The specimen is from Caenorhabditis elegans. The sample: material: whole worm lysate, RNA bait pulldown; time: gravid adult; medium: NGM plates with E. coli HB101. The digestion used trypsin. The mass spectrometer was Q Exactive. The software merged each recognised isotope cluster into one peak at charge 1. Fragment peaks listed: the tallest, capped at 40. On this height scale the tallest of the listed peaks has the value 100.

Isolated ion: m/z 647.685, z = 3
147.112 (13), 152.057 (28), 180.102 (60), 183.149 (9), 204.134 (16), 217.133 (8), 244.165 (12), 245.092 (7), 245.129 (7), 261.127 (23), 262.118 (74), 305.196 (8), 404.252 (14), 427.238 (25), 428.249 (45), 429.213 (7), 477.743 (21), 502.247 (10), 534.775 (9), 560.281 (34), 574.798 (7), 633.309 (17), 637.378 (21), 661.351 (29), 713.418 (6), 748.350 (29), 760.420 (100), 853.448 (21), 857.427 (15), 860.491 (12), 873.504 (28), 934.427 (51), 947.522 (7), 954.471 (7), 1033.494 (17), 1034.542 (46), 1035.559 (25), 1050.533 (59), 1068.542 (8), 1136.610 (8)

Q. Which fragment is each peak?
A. 147.112 [y1] | 204.134 [y2] | 404.252 [y4] | 661.351 [y6] | 760.420 [y7] | 873.504 [y8] | 427.238 [b4] | 637.378 [b6] | 853.448 [b8] | 1068.542 [b10] | 534.775 [b10++] | 428.249 [y8-H2O++] | 1050.533 [b10-H2O]

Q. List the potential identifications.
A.
#1 GNRVPITDNTIVEQSLGK (0.99)

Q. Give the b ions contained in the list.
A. b4, b6, b8 and b10.

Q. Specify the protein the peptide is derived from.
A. Large ribosomal subunit protein uL30 (rpl-7, O01802), residues 160 to 177.

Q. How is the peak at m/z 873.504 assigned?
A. The peak at m/z 873.504 is y8: the last 8 residues (IVEQSLGK), charge 1+.

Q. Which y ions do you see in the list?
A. y1, y2, y4, y6, y7 and y8.